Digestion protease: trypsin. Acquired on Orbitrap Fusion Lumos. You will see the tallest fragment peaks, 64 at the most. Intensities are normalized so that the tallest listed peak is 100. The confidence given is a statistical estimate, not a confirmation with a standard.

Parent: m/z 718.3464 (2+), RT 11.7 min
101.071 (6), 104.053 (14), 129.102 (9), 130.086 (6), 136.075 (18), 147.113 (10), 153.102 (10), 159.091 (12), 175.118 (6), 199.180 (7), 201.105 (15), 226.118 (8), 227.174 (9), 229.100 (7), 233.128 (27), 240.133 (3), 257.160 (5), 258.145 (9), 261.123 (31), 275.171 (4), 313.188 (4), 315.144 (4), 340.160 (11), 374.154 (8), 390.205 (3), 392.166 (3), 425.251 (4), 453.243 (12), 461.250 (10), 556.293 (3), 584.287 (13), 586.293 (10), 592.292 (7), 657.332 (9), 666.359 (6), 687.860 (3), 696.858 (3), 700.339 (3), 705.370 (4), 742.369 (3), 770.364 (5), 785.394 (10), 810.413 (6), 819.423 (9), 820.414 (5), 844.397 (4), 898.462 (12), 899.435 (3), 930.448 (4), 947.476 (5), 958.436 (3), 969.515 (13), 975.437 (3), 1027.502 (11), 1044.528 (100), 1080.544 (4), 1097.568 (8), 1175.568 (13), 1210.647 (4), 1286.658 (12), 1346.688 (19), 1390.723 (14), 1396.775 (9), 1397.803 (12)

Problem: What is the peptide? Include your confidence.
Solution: YPMPQNLMWQK (very strong)

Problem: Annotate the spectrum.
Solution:
y1: 147.113
y2: 275.171
y3: 461.250
y4: 592.292
y5: 705.370
y6: 819.423
y7: 947.476
y8: 1044.528
y9: 1175.568
b2: 261.123
b3: 392.166
b7: 844.397
b8: 975.437
y1-H2O: 129.102
y1-NH3: 130.086
y2-H2O: 257.160
y2-NH3: 258.145
y7-NH3: 930.448
y8-NH3: 1027.502
b3-H2O: 374.154
a2: 233.128
PM-CO internal: 201.105
PQ internal: 226.118
PM internal: 229.100
WQ internal: 315.144
PQN internal: 340.160
PQNL internal: 453.243
PQNLM internal: 584.287
PQNLMW internal: 770.364
imm. Q: 101.071
imm. M: 104.053
imm. Y: 136.075
imm. W: 159.091